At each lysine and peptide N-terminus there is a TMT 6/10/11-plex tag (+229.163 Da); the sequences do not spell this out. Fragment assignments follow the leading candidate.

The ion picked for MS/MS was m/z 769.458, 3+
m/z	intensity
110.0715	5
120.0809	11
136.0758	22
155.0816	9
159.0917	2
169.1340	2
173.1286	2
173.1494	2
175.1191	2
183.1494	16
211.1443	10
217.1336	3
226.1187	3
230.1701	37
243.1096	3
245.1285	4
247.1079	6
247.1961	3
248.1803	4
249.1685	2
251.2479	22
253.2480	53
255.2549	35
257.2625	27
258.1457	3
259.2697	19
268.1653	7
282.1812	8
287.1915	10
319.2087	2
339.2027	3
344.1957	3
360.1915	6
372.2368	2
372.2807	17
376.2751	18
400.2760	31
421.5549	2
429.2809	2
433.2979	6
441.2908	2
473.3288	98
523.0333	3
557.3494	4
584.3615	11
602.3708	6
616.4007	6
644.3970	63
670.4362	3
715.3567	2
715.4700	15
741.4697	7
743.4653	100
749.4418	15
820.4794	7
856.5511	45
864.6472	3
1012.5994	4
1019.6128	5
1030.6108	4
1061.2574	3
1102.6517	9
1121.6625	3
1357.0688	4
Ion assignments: y1 376.2751, y2 473.3288, y3 602.3708, y4 749.4418, y5 820.4794, y7 1030.6108, b1 287.1915, b2 400.2760, b4 644.3970, b5 743.4653, b6 856.5511, b7 1019.6128, y3-18 584.3615, y7-18 1012.5994, b8-18 1102.6517, a2 372.2807, a4 616.4007, a5 715.4700, int. GP 155.0816, int. LP-28 183.1494, int. LP 211.1443, int. PF-28 217.1336, int. PF 245.1285, int. TVG 258.1457, int. GPL 268.1653, int. PLA 282.1812, int. GPLA 339.2027, int. PFV 344.1957, F immonium 120.0809, Y immonium 136.0758, intact tag 230.1701
Match: GLPFVLYTVGPLAFEPK (confidence 99%)
Elemental formula: C108[13C]8H178N20[15N]2O26; Intensity explained: 71%; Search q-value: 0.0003; Species: Pisum sativum; Measured neutral mass: 2305.352 Da; Order not fixed by the main ion series: P3-F4, T8-G10, P11-L12

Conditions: Taxon: Lathyrus oleraceus subsp. oleraceus. Recorded for this sample: material: seed protein isolate. The protein sample was treated with trypsin for digestion. The mass spectrometer used for acquisition was Q Exactive.